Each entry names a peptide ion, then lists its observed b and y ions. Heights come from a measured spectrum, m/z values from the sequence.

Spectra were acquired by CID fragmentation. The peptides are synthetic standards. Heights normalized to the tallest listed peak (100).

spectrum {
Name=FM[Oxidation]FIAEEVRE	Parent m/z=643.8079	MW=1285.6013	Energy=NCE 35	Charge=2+
|m/e|Relative|annotation|
|---|---|---|
|295.111|29|b2|
|304.162|17|y2|
|331.161|1|y5²⁺|
|366.680|1|y6²⁺|
|403.230|17|y3|
|442.180|81|b3|
|496.756|5|y8²⁺|
|532.273|18|y4|
|555.264|39|b4|
|570.274|71|y9²⁺|
|626.301|92|b5|
|661.315|27|y5|
|732.352|75|y6|
|755.343|9|b6|
|845.436|33|y7|
|884.386|9|b7|
|983.454|14|b8|
|992.505|100|y8|
|1139.555|2|b9|
}

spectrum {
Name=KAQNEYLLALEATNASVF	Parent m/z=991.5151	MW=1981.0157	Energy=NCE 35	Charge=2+
|m/e|Relative|annotation|
|---|---|---|
|328.198|1|b3|
|423.224|1|y4|
|442.241|1|b4|
|537.267|3|y5|
|571.283|6|b5|
|572.822|2|b10²⁺|
|637.343|5|b11²⁺|
|638.314|11|y6|
|672.862|14|b12²⁺|
|709.352|9|y7|
|723.385|6|b13²⁺|
|734.347|14|b6|
|780.407|5|b14²⁺|
|815.925|100|b15²⁺|
|838.394|28|y8|
|847.431|31|b7|
|859.441|18|b16²⁺|
|908.976|47|b17²⁺|
|951.478|32|y9|
|960.515|68|b8|
|1022.515|14|y10|
|1031.552|60|b9|
|1135.599|10|y11|
|1144.636|70|b10|
|1248.683|5|y12|
|1273.679|36|b11|
|1344.716|16|b12|
|1411.747|2|y13|
|1445.763|11|b13|
|1559.806|5|b14|
|1630.844|6|b15|
}

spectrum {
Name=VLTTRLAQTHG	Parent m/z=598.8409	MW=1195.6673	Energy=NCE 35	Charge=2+
|m/e|Relative|annotation|
|---|---|---|
|213.160|29|b2|
|257.124|4|y5²⁺|
|286.182|4|b5²⁺|
|314.207|23|b3|
|342.724|6|b6²⁺|
|378.242|3|b7²⁺|
|415.255|3|b4|
|442.204|14|y4|
|492.765|29|y9²⁺|
|513.242|23|y5|
|549.307|15|y10²⁺|
|561.325|78|b10²⁺|
|571.356|32|b5|
|626.326|8|y6|
|684.440|11|b6|
|755.477|33|b7|
|782.427|6|y7|
|883.536|75|b8|
|984.584|100|b9|
}

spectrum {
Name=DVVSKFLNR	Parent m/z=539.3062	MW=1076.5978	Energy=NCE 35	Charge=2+
|m/e|Relative|annotation|
|---|---|---|
|175.119|4|y1|
|215.103|31|b2|
|289.162|7|y2|
|314.171|12|b3|
|339.208|11|y5²⁺|
|382.724|31|y6²⁺|
|401.203|9|b4|
|402.246|24|y3|
|432.259|100|y7²⁺|
|481.793|44|y8²⁺|
|529.298|1|b5|
|549.314|86|y4|
|676.366|6|b6|
|677.409|32|y5|
|764.441|86|y6|
|789.451|2|b7|
|863.510|26|y7|
|903.493|1|b8|
}